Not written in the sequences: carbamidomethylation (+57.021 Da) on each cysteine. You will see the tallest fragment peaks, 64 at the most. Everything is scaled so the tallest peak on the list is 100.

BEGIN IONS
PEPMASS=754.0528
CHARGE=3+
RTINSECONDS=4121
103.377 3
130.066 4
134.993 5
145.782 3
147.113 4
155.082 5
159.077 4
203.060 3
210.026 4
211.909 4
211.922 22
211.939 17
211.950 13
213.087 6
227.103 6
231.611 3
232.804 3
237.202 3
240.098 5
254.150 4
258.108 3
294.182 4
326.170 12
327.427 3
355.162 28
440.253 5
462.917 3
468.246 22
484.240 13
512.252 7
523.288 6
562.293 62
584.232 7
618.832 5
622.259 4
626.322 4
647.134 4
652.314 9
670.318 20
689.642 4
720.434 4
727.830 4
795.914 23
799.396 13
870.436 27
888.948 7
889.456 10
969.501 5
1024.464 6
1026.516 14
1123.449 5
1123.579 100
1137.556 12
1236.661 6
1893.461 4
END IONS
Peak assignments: 147.113 -> y1 +K, 294.182 -> y2 +F, 523.288 -> y5 +AAS, 799.396 -> y7 +EF, 870.436 -> y8 +A, 969.501 -> y9 +V, 1026.516 -> y10 +G, 1123.579 -> y11 +P, 562.293 -> y11^2, 1236.661 -> y12 +L, 618.832 -> y12^2, 795.914 -> y15^2 +PEQ, 888.948 -> y16^2 +W, 159.077 -> b2 +AS, 484.240 -> b5 +PDL, 670.318 -> b6 +W, 1024.464 -> b9 +PEQ, 1137.556 -> b10 +L, 652.314 -> b6-H2O, 155.082 -> PG internal, 213.087 -> PD internal, 227.103 -> PE internal, 240.098 -> EQ-H2O internal, 254.150 -> PGV internal, 258.108 -> EQ internal, 326.170 -> PDL internal, 355.162 -> PEQ internal, 468.246 -> PEQL internal, 512.252 -> PDLW internal, 889.456 -> y16^2 13C
Top hit: ASPDLWPEQLPGVAEFAASFK
Estimated confidence: firm
Close rivals: n/a
Modified residues: none | Calculated monoisotopic mass: 2259.1212 Da | Precursor mass error: +6.8 ppm | Matched intensity: 76% | Cleavages seen: 12 of 20 | From protein: Protein lin-52 homolog (LIN52, Q52LA3) | Precursor neutral mass: 2259.137 Da | Stretches of unproven order: A1-S2, P3-L5, P7-Q9, E15-F16, A17-S19

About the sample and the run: The specimen is from Homo sapiens. Recorded for this sample: strain: U2OS; material: cells; method: Q Exactive HF; fraction: F5. The digestion used trypsin. These are HCD spectra.